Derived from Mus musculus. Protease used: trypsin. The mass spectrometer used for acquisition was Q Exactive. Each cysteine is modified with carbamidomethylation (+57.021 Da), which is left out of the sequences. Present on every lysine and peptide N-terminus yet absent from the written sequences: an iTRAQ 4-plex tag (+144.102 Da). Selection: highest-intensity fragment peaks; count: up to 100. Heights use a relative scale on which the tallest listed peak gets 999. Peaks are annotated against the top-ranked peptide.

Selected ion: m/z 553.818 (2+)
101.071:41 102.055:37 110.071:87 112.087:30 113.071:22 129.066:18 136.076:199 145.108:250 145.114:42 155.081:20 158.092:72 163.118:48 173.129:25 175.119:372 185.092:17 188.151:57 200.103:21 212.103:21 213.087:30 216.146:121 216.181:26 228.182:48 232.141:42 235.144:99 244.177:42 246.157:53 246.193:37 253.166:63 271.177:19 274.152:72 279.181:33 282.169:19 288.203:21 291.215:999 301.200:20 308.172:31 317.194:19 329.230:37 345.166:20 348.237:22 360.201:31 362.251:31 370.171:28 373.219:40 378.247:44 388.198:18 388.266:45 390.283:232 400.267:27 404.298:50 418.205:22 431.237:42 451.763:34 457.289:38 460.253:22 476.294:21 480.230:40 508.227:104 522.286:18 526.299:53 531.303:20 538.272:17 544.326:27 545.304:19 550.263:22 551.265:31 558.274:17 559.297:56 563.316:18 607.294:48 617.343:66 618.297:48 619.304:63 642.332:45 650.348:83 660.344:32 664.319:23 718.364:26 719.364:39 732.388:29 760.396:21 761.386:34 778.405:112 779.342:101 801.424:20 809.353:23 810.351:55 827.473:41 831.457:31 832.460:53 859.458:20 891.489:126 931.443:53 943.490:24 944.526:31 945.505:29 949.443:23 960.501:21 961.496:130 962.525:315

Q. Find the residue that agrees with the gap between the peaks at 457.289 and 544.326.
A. Difference 87.037, in line with serine (S) (residue mass 87.032).

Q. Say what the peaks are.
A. 175.119 is y1 +R | 288.203 is y2 +I | 563.316 is y5 +STS | 650.348 is y6 +S | 778.405 is y7 +Q | 891.489 is y8 +I | 216.146 is b1 +A | 329.230 is b2 +I | 457.289 is b3 +Q | 544.326 is b4 +S | 158.092 is y1-NH3 | 271.177 is y2-NH3 | 760.396 is y7-H2O | 761.386 is y7-NH3 | 801.424 is b7-H2O | 188.151 is a1 | 545.304 is p-NH3 2+ | 101.071 is imm Q | 112.087 is imm R-NH3 | 145.108 is cleaved tag

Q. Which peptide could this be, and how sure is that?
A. AIQSSTSIR (99%)

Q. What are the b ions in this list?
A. b1, b2, b3 and b4.